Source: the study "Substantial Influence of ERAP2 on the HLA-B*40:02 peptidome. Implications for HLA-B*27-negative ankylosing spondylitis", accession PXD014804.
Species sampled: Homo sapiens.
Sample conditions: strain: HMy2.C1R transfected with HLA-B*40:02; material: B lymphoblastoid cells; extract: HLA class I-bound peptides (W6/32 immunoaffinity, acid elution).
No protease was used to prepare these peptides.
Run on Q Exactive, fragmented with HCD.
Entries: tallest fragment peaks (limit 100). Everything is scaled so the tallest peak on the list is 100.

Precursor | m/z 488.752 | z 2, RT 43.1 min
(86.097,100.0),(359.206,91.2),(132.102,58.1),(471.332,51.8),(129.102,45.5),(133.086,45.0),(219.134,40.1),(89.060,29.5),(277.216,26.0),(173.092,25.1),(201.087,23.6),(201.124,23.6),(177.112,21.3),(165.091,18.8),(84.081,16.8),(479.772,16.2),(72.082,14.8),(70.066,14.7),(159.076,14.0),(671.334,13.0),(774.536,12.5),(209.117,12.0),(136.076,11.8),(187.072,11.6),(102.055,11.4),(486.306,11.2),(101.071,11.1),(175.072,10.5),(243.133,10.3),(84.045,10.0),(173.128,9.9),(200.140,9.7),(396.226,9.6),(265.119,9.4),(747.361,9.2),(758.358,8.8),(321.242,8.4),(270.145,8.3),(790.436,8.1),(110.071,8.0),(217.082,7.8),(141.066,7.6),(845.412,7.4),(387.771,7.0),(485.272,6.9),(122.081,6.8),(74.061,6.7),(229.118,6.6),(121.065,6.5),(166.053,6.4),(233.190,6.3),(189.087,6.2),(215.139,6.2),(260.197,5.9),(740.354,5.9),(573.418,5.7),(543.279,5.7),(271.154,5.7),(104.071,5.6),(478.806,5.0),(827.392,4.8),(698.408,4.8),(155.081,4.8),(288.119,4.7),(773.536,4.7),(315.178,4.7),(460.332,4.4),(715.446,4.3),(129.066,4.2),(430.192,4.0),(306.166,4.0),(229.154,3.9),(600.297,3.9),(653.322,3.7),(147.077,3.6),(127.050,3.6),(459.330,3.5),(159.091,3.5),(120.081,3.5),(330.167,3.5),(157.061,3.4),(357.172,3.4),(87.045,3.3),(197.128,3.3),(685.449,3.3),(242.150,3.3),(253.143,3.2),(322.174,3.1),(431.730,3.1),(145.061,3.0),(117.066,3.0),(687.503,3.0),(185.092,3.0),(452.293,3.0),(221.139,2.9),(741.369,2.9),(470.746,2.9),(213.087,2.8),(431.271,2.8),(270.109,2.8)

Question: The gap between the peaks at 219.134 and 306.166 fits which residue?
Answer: The gap equals 87.032 and corresponds to serine (S), which has a residue mass of 87.032.

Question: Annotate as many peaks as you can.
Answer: 84.045 [immonium E-H2O], 84.081 [immonium K-NH3], 86.097 [immonium L/I], 102.055 [immonium E], 132.102 [y1], 159.076 [a2], 187.072 [b2], 201.124 [y2-H2O], 219.134 [y2], 242.150 [internal LGA], 306.166 [y3], 430.192 [b4], 543.279 [b5], 600.297 [b6], 653.322 [b7-H2O], 671.334 [b7], 740.354 [b8-H2O], 758.358 [b8], 790.436 [y8], 827.392 [b9-H2O], 845.412 [b9]

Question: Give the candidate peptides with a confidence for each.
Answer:
  GEKDLGASSL | 0.98